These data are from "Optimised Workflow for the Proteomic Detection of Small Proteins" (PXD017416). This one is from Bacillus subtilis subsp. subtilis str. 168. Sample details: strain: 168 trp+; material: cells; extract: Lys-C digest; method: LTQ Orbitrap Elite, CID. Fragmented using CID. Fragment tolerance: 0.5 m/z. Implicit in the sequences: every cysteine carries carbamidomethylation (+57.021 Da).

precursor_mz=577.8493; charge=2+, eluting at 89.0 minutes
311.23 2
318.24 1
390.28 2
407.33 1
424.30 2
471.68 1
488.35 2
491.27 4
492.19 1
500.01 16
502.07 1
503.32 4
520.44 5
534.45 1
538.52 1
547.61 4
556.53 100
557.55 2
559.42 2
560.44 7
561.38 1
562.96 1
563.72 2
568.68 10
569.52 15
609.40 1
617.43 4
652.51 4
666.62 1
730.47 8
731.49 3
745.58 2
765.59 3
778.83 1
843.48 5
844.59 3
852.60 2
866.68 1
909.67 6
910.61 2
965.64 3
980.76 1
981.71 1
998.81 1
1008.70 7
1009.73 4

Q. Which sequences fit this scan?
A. [+43.0058]-IPRIELSGVK (85%)

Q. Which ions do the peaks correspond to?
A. 503.32 y5 | 500.01 y9^2+ | 652.51 b5 | 765.59 b6 | 852.60 b7 | 909.67 b8 | 1008.70 b9 | 568.68 parent-H2O^2+ | 910.61 b8 isotope | 1009.73 b9 isotope